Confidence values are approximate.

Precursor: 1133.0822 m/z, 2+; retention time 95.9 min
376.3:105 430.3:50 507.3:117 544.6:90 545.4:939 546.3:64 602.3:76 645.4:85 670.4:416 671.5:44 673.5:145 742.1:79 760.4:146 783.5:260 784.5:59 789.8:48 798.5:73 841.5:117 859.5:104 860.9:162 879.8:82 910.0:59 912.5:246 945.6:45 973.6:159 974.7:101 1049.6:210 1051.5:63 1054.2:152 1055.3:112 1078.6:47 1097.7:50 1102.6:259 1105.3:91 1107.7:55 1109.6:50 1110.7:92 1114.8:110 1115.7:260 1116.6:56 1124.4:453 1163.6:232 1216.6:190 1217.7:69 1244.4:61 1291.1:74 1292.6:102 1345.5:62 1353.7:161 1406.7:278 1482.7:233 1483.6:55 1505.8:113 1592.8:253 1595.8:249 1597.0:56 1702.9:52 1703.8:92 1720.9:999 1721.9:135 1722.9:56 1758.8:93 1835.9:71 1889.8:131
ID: [+229.1629]-SLDGASVNENHEIYMK[+229.1629]
Conf.: very high
Not ruled out: none close
Backbone bonds with an ion: 14 of 15
Assignments: 376.3 = y1, 430.3 = b2, 507.3 = y2, 545.4 = b3, 546.3 = b3 isotope, 602.3 = b4, 645.4 = a5, 670.4 = y3, 671.5 = y3 isotope, 673.5 = b5, 742.1 = b12 2+, 760.4 = b6, 783.5 = y4, 784.5 = y4 isotope, 798.5 = b13 2+, 841.5 = b7-H2O, 859.5 = b7, 860.9 = y13 2+, 912.5 = y5, 973.6 = b8, 974.7 = b8 isotope, 1049.6 = y6, 1102.6 = b9, 1124.4 = precursor-H2O 2+, 1163.6 = y7, 1216.6 = b10, 1217.7 = b10 isotope, 1292.6 = y8, 1353.7 = b11, 1406.7 = y9, 1482.7 = b12, 1483.6 = b12 isotope, 1505.8 = y10, 1592.8 = y11, 1595.8 = b13, 1597.0 = b13 isotope, 1702.9 = y13-H2O, 1703.8 = y13-NH3, 1720.9 = y13, 1721.9 = y13 isotope, 1758.8 = b14, 1835.9 = y14, 1889.8 = b15

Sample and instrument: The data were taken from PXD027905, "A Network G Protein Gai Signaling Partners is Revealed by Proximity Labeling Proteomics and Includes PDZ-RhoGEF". Organism(s): Homo sapiens. The proteins underwent trypsin digestion. Precursors were fragmented using CID; instrument: Orbitrap Fusion. MS2 resolution: low (0.5 m/z tolerance).